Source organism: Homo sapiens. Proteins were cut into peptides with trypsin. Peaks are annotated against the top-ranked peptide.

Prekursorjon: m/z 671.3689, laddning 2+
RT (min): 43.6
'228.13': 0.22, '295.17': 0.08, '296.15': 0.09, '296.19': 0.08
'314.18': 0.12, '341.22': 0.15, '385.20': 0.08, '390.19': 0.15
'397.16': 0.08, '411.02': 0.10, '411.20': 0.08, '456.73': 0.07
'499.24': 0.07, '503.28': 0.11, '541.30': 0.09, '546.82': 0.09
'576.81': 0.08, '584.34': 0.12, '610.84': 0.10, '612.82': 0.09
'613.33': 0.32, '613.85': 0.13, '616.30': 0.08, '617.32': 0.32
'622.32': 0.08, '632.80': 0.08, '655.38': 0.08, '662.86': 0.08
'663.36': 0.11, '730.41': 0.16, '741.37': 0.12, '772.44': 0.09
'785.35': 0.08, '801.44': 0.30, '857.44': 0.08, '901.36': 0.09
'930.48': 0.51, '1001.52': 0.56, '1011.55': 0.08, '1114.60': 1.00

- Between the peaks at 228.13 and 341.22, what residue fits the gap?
  The step is 113.09; leucine or isoleucine (L/I) has residue mass 113.08 and matches it.

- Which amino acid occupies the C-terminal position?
  Lysine, written K.

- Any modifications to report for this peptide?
  No modifications to list.

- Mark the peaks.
  1114.60 (y10); 1001.52 (y9); 930.48 (y8); 613.33 (y11-NH3²⁺); 617.32 (y5); 801.44 (y7); 228.13 (b2); 730.41 (y6); 341.22 (b3); 390.19 (y3); 503.28 (y4); 663.36 (precursor-NH3²⁺ 13C); 541.30 (b5); 612.82 (y11-H2O²⁺); 385.20 (IAEA internal); 662.86 (precursor-NH3²⁺); 456.73 (y8-H2O²⁺)

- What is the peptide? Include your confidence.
  VQIAEAINLQDK
Probability correct: 99%

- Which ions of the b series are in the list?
  b2, b3 and b5.